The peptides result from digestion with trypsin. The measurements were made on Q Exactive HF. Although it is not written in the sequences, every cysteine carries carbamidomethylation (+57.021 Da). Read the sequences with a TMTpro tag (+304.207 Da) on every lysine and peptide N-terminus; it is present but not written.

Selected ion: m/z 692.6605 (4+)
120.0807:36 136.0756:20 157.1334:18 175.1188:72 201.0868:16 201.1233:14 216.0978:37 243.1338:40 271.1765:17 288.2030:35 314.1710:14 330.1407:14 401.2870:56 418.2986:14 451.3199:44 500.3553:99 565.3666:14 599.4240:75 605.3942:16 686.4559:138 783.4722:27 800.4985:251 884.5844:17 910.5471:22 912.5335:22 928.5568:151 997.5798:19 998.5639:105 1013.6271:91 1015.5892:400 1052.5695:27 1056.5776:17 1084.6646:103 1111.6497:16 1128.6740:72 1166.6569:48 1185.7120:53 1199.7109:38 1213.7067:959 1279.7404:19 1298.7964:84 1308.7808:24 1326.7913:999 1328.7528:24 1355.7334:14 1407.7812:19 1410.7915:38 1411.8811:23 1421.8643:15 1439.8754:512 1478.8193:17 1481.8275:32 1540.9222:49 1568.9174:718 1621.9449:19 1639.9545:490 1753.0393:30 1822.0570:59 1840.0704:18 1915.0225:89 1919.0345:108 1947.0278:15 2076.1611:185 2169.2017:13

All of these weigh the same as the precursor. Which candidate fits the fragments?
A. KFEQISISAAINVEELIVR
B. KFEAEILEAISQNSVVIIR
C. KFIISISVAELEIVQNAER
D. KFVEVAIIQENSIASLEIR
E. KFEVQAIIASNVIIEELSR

B (KFEAEILEAISQNSVVIIR). The counts of b and y ions that match are 4 for A, 23 for B, 2 for C, 3 for D and 3 for E.

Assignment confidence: 99%
Peak labels:
- y1, 175.1188
- y2, 288.2030
- y3, 401.2870
- y4, 500.3553
- y5, 599.4240
- y6, 686.4559
- y7, 800.4985
- y8, 928.5568
- y9, 1015.5892
- y10, 1128.6740
- y11, 1199.7109
- y12, 1328.7528
- b2, 884.5844
- b3, 1013.6271
- b4, 1084.6646
- b5, 1213.7067
- b6, 1326.7913
- b7, 1439.8754
- b8, 1568.9174
- b9, 1639.9545
- b10, 1753.0393
- b11, 1840.0704
- b14, 2169.2017
- y2-17, 271.1765
- y7-17, 783.4722
- y8-18, 910.5471
- y9-18, 997.5798
- y9-17, 998.5639
- y10-17, 1111.6497
- b6-18, 1308.7808
- b7-18, 1421.8643
- b9-18, 1621.9449
- b11-18, 1822.0570
- a5, 1185.7120
- a6, 1298.7964
- a7, 1411.8811
- a8, 1540.9222
- int. EA, 201.0868
- int. IS, 201.1233
- int. SQ, 216.0978
- int. EI, 243.1338
- int. AEI, 314.1710
- int. SQN, 330.1407
- immonium F, 120.0807